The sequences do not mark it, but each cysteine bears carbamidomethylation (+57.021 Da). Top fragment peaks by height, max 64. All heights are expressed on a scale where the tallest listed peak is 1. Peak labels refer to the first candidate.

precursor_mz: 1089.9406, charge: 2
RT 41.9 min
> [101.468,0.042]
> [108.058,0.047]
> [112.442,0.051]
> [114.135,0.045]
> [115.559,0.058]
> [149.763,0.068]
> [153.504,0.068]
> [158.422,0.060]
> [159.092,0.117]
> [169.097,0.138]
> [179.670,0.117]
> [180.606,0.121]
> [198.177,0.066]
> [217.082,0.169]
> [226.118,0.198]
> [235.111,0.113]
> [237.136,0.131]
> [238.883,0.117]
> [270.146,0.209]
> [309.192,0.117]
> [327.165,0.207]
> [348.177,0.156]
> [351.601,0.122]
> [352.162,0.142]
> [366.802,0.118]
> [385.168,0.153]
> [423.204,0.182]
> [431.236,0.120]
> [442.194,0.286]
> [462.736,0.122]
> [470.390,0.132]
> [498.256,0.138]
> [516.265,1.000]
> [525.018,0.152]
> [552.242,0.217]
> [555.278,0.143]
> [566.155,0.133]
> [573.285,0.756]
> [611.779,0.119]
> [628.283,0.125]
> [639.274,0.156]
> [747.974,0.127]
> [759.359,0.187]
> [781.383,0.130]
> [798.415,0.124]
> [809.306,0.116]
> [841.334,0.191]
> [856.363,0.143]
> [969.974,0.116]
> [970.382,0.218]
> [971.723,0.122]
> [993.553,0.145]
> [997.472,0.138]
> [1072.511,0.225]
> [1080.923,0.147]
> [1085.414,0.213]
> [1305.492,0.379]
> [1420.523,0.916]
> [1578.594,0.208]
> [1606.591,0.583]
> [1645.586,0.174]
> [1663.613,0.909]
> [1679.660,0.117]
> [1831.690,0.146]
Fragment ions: {"imm W": 159.092, "internal-PA": 169.097, "internal-ES": 217.082, "internal-GPA": 226.118, "b2": 237.136, "internal-PAT": 270.146, "internal-GPAT": 327.165, "y3": 348.177, "b3": 352.162, "b4": 423.204, "y5-H2O": 498.256, "y5": 516.265, "b5": 552.242, "y6-H2O": 555.278, "y6": 573.285, "b6": 639.274, "y7": 759.359, "b8": 841.334, "b9": 970.382, "precursor-H2O²⁺": 1080.923, "b10": 1085.414, "b12": 1305.492, "b13": 1420.523, "a14": 1578.594, "b14": 1606.591, "b15-H2O": 1645.586, "b15": 1663.613, "b17": 1831.690}
Proposed peptides:
* VHDAESSDEDGYDWGPATDL (99%)
Mods: none
Chemical formula: C92H127N23O39
Monoisotopic mass: 2177.8662 Da
Mass error: +0.2 ppm
Bond coverage: 13 of 19

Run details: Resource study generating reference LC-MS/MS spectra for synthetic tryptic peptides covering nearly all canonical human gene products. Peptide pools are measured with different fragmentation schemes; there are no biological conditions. Which fragmentation method? HCD. The peptides are synthetic standards.